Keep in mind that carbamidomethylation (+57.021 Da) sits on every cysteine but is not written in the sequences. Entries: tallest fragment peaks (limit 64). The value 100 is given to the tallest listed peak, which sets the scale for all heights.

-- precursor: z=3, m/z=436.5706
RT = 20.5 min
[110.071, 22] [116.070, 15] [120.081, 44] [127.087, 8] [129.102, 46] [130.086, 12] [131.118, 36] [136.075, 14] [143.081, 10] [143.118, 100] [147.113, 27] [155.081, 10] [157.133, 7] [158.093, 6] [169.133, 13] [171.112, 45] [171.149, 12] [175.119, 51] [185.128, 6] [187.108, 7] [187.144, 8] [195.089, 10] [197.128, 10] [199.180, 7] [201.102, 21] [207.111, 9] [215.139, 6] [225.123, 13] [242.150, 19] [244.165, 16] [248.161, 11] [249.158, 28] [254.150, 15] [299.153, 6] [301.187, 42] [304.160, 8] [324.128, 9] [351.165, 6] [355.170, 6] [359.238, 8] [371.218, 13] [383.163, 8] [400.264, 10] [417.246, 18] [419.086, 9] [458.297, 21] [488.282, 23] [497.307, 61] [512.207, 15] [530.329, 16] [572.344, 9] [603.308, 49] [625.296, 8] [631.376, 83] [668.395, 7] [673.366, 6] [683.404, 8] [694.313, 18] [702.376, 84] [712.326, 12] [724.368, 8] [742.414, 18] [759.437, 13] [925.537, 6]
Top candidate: STGHEISVPVGPK
Estimated confidence: firm, 99%
Mods: none | Formula: C57H94N16O19 | Theoretical neutral mass: 1306.6881 Da | Matched intensity: 28% | Backbone bonds with an ion: 8 of 12 | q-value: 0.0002 | Stretches of unproven order: S1-H4, P9-V10
Matched peaks: 110.071 (immonium H), 129.102 (y1-H2O), 130.086 (y1-NH3), 147.113 (y1), 244.165 (y2), 249.158 (y5^2+), 254.150 (PVG internal), 301.187 (y3), 324.128 (GHE internal), 355.170 (a4), 383.163 (b4), 497.307 (y5), 512.207 (b5), 625.296 (b6), 683.404 (y7), 694.313 (b7-H2O), 712.326 (b7), 925.537 (y9)

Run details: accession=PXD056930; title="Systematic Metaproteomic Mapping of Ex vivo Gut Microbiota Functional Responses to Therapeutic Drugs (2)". Sample conditions: organism: human gut metagenome; material: feces (ex vivo cultured gut microbiota). The protein sample was treated with trypsin for digestion. MS2 spectra: HCD, acquired on Orbitrap Exploris 480.